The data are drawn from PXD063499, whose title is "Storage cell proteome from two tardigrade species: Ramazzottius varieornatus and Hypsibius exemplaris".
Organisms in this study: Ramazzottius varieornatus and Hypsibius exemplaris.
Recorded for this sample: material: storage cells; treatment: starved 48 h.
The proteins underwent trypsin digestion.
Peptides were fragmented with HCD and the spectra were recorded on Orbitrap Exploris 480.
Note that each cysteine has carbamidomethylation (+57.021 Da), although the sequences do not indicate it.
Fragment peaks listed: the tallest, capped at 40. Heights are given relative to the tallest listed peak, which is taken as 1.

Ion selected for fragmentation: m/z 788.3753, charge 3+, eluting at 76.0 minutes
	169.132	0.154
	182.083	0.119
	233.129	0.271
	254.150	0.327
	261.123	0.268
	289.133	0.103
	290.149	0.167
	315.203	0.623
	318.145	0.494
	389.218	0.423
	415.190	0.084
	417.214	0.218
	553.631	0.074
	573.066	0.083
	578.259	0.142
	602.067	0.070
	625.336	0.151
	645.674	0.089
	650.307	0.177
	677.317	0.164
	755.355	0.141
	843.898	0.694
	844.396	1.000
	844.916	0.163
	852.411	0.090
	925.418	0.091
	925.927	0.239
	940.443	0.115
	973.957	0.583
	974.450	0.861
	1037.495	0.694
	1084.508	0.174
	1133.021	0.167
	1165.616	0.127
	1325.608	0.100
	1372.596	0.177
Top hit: VPGYPYPYTCKPEGEYFPAK (prob. 0.90)
PTMs: only the fixed ones
Elemental formula: C113H155N23O31S
Mass error: +2.6 ppm
Cleavages seen: 8 of 19
From protein: Uncharacterized protein (RvY_14811-1, A0A1D1VWA5)
Protein positions: 76-95
Taxon: Ramazzottius varieornatus
Residues whose order the peaks leave open: P2-G3, P5-Y6, P7-K11, E13-E15, Y16-F17, P18-K20
Fragment ions:
* 315.203 = y3
* 625.336 = y5
* 940.443 = y8
* 1037.495 = y9
* 843.898 = y14^2
* 973.957 = y16^2
* 755.355 = y19^3
* 254.150 = b3
* 417.214 = b4
* 169.132 = a2
* 389.218 = a4
* 233.129 = internal YP-CO
* 261.123 = internal YP
* 289.133 = internal CK
* 318.145 = internal PGY
* 578.259 = internal PGYPY
* 844.396 = y14^2+i